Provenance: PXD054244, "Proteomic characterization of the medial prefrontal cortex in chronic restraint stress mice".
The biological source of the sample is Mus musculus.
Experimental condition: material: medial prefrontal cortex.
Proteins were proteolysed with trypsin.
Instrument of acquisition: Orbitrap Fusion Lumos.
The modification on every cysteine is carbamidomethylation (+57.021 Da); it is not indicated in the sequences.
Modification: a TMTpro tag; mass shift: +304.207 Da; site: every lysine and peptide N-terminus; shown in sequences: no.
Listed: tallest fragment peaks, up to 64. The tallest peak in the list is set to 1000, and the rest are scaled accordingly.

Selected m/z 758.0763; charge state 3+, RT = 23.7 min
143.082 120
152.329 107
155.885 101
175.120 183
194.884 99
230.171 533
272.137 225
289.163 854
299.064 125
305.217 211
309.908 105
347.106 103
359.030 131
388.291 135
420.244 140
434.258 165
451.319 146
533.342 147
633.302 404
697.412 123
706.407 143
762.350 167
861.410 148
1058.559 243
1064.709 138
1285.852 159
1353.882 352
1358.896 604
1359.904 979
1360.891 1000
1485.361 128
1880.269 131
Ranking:
  DKGLSSSQVEATGDNR 90%
Calculated monoisotopic mass: 2271.1952 Da | Matched intensity: 31% | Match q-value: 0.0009 | Protein: Armadillo repeat containing, X-linked 4 (Armcx4, E9PWM3) | Protein positions: 885-900 | Organism: Mus musculus | Order taken from the database: K2-Q8, A11-D14
Peak assignments: 175.120 y(1), 289.163 y(2), 633.302 y(6), 762.350 y(7), 861.410 y(8), 420.244 b(1), 706.407 b(8)^2, 272.137 y(2)-17, 697.412 b(8)-18^2, 305.217 intact tag